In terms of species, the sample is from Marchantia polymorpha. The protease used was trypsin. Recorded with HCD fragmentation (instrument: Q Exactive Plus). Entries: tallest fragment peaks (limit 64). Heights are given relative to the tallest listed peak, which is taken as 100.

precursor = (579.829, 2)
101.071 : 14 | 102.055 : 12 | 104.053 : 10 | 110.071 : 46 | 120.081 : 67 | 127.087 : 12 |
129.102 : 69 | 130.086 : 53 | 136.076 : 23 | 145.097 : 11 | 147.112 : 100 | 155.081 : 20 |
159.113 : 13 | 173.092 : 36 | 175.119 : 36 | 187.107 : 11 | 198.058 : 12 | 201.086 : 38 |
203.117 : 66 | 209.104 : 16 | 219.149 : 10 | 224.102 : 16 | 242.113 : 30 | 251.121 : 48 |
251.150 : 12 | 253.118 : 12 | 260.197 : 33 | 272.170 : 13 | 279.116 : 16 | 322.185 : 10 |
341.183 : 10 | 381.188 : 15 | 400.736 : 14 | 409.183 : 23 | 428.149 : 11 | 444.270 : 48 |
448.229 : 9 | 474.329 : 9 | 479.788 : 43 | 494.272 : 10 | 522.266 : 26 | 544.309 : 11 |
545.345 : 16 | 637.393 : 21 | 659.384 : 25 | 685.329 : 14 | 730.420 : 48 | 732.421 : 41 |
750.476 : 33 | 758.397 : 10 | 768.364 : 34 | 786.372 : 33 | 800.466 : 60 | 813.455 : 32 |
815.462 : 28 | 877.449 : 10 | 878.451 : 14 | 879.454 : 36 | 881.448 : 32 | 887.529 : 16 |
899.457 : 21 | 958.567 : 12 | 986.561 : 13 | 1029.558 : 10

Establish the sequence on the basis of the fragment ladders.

Neutral precursor mass: 1157.643 Da, from m/z 579.829 at charge 2+.

From the C-terminus, the y series, with water plus one proton (19.018) as its origin:
y1 147.112: +128.094 = K
y2 260.197: +113.085 = L/I
y4 474.329: +214.132 = a mass that would fit L/I + T
y5 637.393: +163.064 = Y
y6 750.476: +113.083 = L/I
y7 887.529: +137.053 = H
y8 958.567: +71.038 = A
From the last y ion to the intact peptide (MH+): 200.08 = a mass that would fit A + E

b series, N-terminal residue first, counted from a proton (1.007):
b2 201.086: +200.079 = a mass that would fit A + E
b4 409.183: +208.097 = a mass that would fit A + H
b5 522.266: +113.083 = L/I
b6 685.329: +163.063 = Y
b7 786.372: +101.043 = T
b8 899.457: +113.085 = L/I
Step from the final b ion to the whole peptide (MH+ - H2O): 241.18 = a mass that would fit K + L/I

What the steps support is (200.079 Da)AHLYTLLK; they leave the rest open. L = Leu or Ile.

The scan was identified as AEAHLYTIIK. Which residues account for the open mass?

- AE: calculated 200.080, observed 200.079
Calculated mass 1157.644 Da; observed 1157.643 Da.

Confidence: 0.99
Peak labels:
* 102.055 = imm. E
* 110.071 = imm. H
* 129.102 = y1-H2O
* 130.086 = y1-NH3
* 136.076 = imm. Y
* 147.112 = y1
* 173.092 = a2
* 201.086 = b2
* 209.104 = internal-AH
* 251.150 = internal-HL
* 260.197 = y2
* 322.185 = internal-AHL
* 381.188 = a4
* 409.183 = b4
* 444.270 = y7^2
* 474.329 = y4
* 479.788 = y8^2
* 494.272 = a5
* 522.266 = b5
* 544.309 = y9^2
* 637.393 = y5
* 685.329 = b6
* 750.476 = y6
* 768.364 = b7-H2O
* 786.372 = b7
* 881.448 = b8-H2O
* 887.529 = y7
* 899.457 = b8
* 958.567 = y8